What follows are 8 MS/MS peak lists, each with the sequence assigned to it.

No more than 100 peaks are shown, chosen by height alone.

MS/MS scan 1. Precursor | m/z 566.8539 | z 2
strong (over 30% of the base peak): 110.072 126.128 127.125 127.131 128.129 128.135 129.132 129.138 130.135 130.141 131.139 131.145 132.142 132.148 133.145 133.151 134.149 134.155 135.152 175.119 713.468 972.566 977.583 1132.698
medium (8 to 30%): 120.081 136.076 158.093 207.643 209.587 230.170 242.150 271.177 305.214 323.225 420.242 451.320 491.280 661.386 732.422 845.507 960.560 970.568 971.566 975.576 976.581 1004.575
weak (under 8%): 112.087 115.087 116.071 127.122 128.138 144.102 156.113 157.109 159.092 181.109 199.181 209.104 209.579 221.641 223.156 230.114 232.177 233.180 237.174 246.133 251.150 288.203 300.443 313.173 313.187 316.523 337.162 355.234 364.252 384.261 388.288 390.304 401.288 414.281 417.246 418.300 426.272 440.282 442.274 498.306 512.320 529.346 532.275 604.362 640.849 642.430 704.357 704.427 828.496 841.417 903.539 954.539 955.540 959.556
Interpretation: (tmtpro)-DALGALLR (confidence 0.99)
Mods: a TMTpro tag on the N-terminus; Bonds covered: 7 of 7; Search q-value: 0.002; Source protein: Vacuolar fusion protein MON1 homolog B (MON1B, Q7L1V2); Location: 259-266
Peak labels:
ion	m/z
Imm-R-NH3	112.087
reporter	126.128
reporter	127.122
reporter	127.125
reporter	127.131
reporter	128.129
reporter	128.135
reporter	128.138
reporter	129.132
reporter	129.138
reporter	130.135
reporter	130.141
reporter	131.139
reporter	131.145
reporter	132.142
reporter	132.148
reporter	133.145
reporter	133.151
reporter	134.149
reporter	134.155
reporter	135.152
y1-H2O	157.109
y1-NH3	158.093
y1	175.119
internal-ALG	242.150
y2-NH3	271.177
y2	288.203
cleaved tag	305.214
internal-ALGA	313.187
internal-LGAL	355.234
y3-NH3	384.261
y3	401.288
b1	420.242
b2	491.280
y5-NH3	512.320
y5	529.346
b3	604.362
y6	642.430
b4	661.386
a5	704.427
y7	713.468
b5	732.422
b6	845.507
p	1132.698

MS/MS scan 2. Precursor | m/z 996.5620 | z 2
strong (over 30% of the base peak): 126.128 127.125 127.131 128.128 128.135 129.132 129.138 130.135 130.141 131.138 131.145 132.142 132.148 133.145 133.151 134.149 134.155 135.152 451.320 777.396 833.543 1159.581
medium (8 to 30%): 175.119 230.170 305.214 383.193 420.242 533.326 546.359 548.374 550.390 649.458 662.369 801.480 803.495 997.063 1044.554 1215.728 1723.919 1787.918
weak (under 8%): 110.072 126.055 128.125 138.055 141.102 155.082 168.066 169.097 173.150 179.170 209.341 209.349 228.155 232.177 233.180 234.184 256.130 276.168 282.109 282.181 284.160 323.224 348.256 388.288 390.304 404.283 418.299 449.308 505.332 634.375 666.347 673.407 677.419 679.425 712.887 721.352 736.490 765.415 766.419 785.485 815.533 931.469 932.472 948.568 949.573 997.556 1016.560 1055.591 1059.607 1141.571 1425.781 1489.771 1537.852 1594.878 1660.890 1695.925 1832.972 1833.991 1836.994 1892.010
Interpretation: (tmtpro)-DLEDPGIDPSVVK(tmtpro) (confidence 0.99)
Mods: a TMTpro tag on the N-terminus and a TMTpro tag on K13; Bonds covered: 11 of 12; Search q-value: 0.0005; Source protein: Dystonin (DST, Q03001); Location: 6183-6195
Peak labels:
ion	m/z
reporter	126.128
reporter	127.125
reporter	127.131
reporter	128.125
reporter	128.128
reporter	128.135
reporter	129.132
reporter	129.138
reporter	130.135
reporter	130.141
reporter	131.138
reporter	131.145
reporter	132.142
reporter	132.148
reporter	133.145
reporter	133.151
reporter	134.149
reporter	134.155
reporter	135.152
internal-PG	155.082
internal-PSV	284.160
cleaved tag	305.214
internal-DPGI	383.193
b1	420.242
y1	451.320
a2	505.332
b2	533.326
y2	550.390
a3	634.375
y3	649.458
b3	662.369
y4	736.490
b4	777.396
y5-H2O	815.533
y5	833.543
b6	931.469
b6+i	932.472
y6	948.568
y6+i	949.573
a7	1016.560
b7	1044.554
b8-H2O	1141.571
b8	1159.581
y9	1215.728

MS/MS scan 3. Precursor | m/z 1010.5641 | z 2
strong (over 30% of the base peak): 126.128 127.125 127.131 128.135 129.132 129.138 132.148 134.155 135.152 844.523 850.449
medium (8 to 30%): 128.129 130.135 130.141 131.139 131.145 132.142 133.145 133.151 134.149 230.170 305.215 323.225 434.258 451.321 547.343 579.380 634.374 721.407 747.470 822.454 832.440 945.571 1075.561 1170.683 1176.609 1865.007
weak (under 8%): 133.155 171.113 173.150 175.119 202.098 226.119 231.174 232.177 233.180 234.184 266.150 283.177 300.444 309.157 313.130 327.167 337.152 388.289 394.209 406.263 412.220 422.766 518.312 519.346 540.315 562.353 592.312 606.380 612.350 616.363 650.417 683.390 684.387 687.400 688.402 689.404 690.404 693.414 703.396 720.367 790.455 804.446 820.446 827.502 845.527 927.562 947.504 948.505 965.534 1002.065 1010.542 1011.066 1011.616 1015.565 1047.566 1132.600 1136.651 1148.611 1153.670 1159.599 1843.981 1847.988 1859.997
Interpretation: (tmtpro)-ELSSEPQTPPAQK(tmtpro) (confidence 0.99)
Mods: a TMTpro tag on the N-terminus and a TMTpro tag on K13; Bonds covered: 12 of 12; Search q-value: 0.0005; Source protein: Microtubule-associated protein 1A (MAP1A, P78559); Location: 497-509
Peak labels:
ion	m/z
reporter	126.128
reporter	127.125
reporter	127.131
reporter	128.129
reporter	128.135
reporter	129.132
reporter	129.138
reporter	130.135
reporter	130.141
reporter	131.139
reporter	131.145
reporter	132.142
reporter	132.148
reporter	133.145
reporter	133.151
reporter	133.155
reporter	134.149
reporter	134.155
reporter	135.152
internal-PQ	226.119
internal-PPA	266.150
cleaved tag	305.215
internal-PQT-H2O	309.157
internal-PQT	327.167
internal-PPAQ	394.209
a1	406.263
b1	434.258
y1	451.321
a2	519.346
b2	547.343
y2-NH3	562.353
y2	579.380
internal-PQTPPA	592.312
a3	606.380
b3-H2O	616.363
b3	634.374
y3	650.417
a4	693.414
b4-H2O	703.396
b4	721.407
y4	747.470
a5	822.454
y5-NH3	827.502
b5-H2O	832.440
y5	844.523
y5+i	845.527
b5	850.449
y6-H2O	927.562
y6	945.571
b6	947.504
b6+i	948.505
a7	1047.566
b7	1075.561
a8	1148.611
y8	1170.683
b8	1176.609

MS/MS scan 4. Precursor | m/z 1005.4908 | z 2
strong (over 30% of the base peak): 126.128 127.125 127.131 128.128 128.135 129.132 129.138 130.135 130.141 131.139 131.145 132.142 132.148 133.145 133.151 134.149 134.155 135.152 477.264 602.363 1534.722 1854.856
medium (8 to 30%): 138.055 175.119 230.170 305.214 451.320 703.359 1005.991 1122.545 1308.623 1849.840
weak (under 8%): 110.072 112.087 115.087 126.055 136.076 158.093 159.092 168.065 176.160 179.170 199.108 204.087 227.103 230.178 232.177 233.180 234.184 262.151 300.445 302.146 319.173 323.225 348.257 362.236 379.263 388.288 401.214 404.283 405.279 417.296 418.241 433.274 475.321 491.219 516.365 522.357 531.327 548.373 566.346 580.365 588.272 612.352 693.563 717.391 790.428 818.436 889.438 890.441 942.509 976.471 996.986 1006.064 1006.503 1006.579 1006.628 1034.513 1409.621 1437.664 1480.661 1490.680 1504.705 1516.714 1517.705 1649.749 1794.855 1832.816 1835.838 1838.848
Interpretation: (tmtpro)-GDPEWSSETDALVGSR (confidence 0.99)
Mods: a TMTpro tag on the N-terminus; Bonds covered: 13 of 15; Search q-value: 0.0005; Source protein: Transmembrane protein 179B (TMEM179B, Q7Z7N9); Location: 200-215
Peak labels:
ion	m/z
Imm-R-NH3	112.087
reporter	126.128
reporter	127.125
reporter	127.131
reporter	128.128
reporter	128.135
reporter	129.132
reporter	129.138
reporter	130.135
reporter	130.141
reporter	131.139
reporter	131.145
reporter	132.142
reporter	132.148
reporter	133.145
reporter	133.151
reporter	134.149
reporter	134.155
reporter	135.152
y1-NH3	158.093
Imm-W	159.092
y1	175.119
y2	262.151
y3-NH3	302.146
cleaved tag	305.214
y3	319.173
b1	362.236
y4-NH3	401.214
y4	418.241
b2	477.264
y5	531.327
y6	602.363
b4	703.359
y7	717.391
y8	818.436
b5	889.438
b6	976.471
p-NH3^2	996.986
y10	1034.513

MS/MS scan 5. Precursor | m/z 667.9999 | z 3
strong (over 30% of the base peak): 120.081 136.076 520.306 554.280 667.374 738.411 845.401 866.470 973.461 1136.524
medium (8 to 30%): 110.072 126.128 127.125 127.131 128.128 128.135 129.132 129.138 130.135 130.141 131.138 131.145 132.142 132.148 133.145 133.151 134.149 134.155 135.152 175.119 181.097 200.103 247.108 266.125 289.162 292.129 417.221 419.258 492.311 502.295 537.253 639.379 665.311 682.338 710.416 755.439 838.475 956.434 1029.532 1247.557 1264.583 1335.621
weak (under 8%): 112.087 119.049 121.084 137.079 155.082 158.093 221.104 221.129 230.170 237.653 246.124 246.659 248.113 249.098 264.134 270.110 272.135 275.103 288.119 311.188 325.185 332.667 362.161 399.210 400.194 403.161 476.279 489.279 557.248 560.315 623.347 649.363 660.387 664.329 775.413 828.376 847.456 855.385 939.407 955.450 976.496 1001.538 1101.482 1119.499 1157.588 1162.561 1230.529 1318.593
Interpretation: (tmtpro)-NTFAQYQYQHQNR (confidence 0.99)
Mods: a TMTpro tag on the N-terminus; Bonds covered: 12 of 12; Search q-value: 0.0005; Source protein: Xin actin-binding repeat-containing protein 2 (XIRP2, A4UGR9); Location: 96-108
Peak labels:
ion	m/z
Imm-H	110.072
Imm-R-NH3	112.087
Imm-F	120.081
Imm-F+i	121.084
reporter	126.128
reporter	127.125
reporter	127.131
reporter	128.128
reporter	128.135
reporter	129.132
reporter	129.138
reporter	130.135
reporter	130.141
reporter	131.138
reporter	131.145
reporter	132.142
reporter	132.148
reporter	133.145
reporter	133.151
reporter	134.149
reporter	134.155
reporter	135.152
Imm-Y	136.076
Imm-Y+i	137.079
y1-NH3	158.093
y1	175.119
internal-AQ	200.103
internal-QY-CO	264.134
internal-QH	266.125
y2-NH3	272.135
y2	289.162
internal-QY	292.129
y3-H2O	399.210
y3-NH3	400.194
y3	417.221
b1	419.258
a2	492.311
b2-H2O	502.295
b2	520.306
y4-NH3	537.253
y4	554.280
internal-QYQH	557.248
a3	639.379
b3-H2O	649.363
y5-NH3	665.311
y5	682.338
a4	710.416
b4	738.411
y6-NH3	828.376
a5	838.475
y6	845.401
b5	866.470
y7-NH3	956.434
y7	973.461
a6	1001.538
b6	1029.532
y8-NH3	1119.499
y8	1136.524
b7	1157.588
y9-NH3	1247.557
y9	1264.583
y10-NH3	1318.593
y10	1335.621

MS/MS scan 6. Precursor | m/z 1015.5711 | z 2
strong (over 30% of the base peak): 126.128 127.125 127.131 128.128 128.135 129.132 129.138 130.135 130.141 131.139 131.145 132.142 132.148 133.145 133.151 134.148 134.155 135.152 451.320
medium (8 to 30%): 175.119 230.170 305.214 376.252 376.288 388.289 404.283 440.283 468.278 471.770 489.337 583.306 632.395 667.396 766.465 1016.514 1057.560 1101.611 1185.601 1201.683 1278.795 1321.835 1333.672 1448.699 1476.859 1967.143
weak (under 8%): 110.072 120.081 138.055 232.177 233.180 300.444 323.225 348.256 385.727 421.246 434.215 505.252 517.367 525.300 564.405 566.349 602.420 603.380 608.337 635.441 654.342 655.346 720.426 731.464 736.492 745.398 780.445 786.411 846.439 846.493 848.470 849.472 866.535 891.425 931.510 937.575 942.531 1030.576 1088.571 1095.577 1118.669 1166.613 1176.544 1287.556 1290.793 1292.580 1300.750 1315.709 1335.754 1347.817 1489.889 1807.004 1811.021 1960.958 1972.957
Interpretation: (tmtpro)-VLDSEM(ox)VAVVTDK(tmtpro) (confidence 0.99)
Mods: a TMTpro tag on the N-terminus, oxidation on M6 and a TMTpro tag on K13; Bonds covered: 8 of 12; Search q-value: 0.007; Source protein: Semaphorin-3C (SEMA3C, Q99985); Location: 661-673
Peak labels:
ion	m/z
reporter	126.128
reporter	127.125
reporter	127.131
reporter	128.128
reporter	128.135
reporter	129.132
reporter	129.138
reporter	130.135
reporter	130.141
reporter	131.139
reporter	131.145
reporter	132.142
reporter	132.148
reporter	133.145
reporter	133.151
reporter	134.148
reporter	134.155
reporter	135.152
cleaved tag	305.214
a1	376.288
b1	404.283
y1	451.320
b2	517.367
y2	566.349
b3	632.395
y3	667.396
y4	766.465
b5	848.470
b6-CH4SO	931.510
b7-CH4SO	1030.576
b8-CH4SO	1101.611
y8-CH4SO	1118.669

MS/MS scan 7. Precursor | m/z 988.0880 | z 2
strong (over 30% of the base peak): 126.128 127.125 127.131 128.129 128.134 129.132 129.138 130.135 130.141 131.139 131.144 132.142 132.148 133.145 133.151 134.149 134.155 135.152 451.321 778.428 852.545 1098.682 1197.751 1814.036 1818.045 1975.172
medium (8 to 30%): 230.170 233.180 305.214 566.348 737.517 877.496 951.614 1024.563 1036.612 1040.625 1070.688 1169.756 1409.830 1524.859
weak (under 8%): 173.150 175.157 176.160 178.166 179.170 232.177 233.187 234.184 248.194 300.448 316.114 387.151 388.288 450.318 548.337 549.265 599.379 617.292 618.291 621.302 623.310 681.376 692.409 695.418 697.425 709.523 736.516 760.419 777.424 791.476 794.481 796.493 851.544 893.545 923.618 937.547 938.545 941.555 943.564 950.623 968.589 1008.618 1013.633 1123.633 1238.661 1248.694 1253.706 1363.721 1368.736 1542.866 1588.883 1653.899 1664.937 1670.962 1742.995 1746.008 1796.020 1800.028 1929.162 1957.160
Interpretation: (tmtpro)-K(tmtpro)DVFVPDDK(tmtpro) (confidence 0.99)
Mods: a TMTpro tag on the N-terminus, a TMTpro tag on K1 and a TMTpro tag on K9; Bonds covered: 8 of 8; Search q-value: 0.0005; Source protein: Myosin-7 (MYH7, P12883); Location: 35-43
Peak labels:
ion	m/z
reporter	126.128
reporter	127.125
reporter	127.131
reporter	128.129
reporter	128.134
reporter	129.132
reporter	129.138
reporter	130.135
reporter	130.141
reporter	131.139
reporter	131.144
reporter	132.142
reporter	132.148
reporter	133.145
reporter	133.151
reporter	134.149
reporter	134.155
reporter	135.152
cleaved tag	305.214
y1	451.321
y2-H2O	548.337
y2	566.348
b5^2	599.379
y3	681.376
a1	709.523
b1	737.517
y4-H2O	760.419
y4	778.428
b2	852.545
y5	877.496
a3	923.618
b3	951.614
y6	1024.563
a4	1070.688
b4	1098.682
y7	1123.633
a5	1169.756
b5	1197.751
y8	1238.661
b7	1409.830
b8	1524.859
p	1975.172

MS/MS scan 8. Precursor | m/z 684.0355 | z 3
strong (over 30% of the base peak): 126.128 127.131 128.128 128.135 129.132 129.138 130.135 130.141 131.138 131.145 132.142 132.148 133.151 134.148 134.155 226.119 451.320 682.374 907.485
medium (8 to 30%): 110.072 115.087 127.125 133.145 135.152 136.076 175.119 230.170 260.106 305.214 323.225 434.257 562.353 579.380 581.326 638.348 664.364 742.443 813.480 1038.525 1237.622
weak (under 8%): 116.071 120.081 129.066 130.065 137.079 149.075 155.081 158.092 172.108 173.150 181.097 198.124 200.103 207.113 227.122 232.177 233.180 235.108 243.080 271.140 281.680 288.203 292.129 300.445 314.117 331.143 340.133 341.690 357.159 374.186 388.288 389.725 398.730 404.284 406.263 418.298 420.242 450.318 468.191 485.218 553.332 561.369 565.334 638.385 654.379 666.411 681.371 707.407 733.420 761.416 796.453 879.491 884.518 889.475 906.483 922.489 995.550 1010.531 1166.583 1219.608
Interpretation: (tmtpro)-EFTPQMQAAYQK(tmtpro) (confidence 0.99)
Mods: a TMTpro tag on the N-terminus and a TMTpro tag on K12; Bonds covered: 10 of 11; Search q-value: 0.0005; Source protein: Hemoglobin subunit delta (HBD, P02042); Location: 122-133
Peak labels:
ion	m/z
Imm-F	120.081
reporter	126.128
reporter	127.125
reporter	127.131
reporter	128.128
reporter	128.135
reporter	129.132
reporter	129.138
reporter	130.135
reporter	130.141
reporter	131.138
reporter	131.145
reporter	132.142
reporter	132.148
reporter	133.145
reporter	133.151
reporter	134.148
reporter	134.155
reporter	135.152
Imm-Y	136.076
Imm-Y+i	137.079
internal-QA-CO	172.108
internal-PQ-CO	198.124
internal-QA	200.103
internal-AY-CO	207.113
internal-PQ	226.119
internal-PQ+i	227.122
internal-AY	235.108
internal-QM	260.106
internal-QAA	271.140
y2-NH3^2	281.680
internal-YQ	292.129
cleaved tag	305.214
internal-MQA	331.143
internal-PQM	357.159
y4-NH3^2	398.730
a1	406.263
b1	434.257
y1	451.320
internal-PQMQ	485.218
a2	553.332
y2-H2O	561.369
y2-NH3	562.353
y2	579.380
b2	581.326
a3	654.379
b3-H2O	664.364
b3	682.374
y3	742.443
b4-H2O	761.416
y4-NH3	796.453
y4	813.480
a5	879.491
y5	884.518
b5-H2O	889.475
b5	907.485
y6-NH3	995.550
a6	1010.531
b6	1038.525
b7	1166.583
b8-H2O	1219.608
b8	1237.622

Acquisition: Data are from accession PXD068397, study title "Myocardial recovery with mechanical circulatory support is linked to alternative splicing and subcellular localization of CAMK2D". The sample was taken from Homo sapiens. Proteolysis was carried out with trypsin. The spectra were recorded on Q Exactive HF-X. Fragment m/z values are singly charged equivalents where a charge could be assigned, and as recorded otherwise.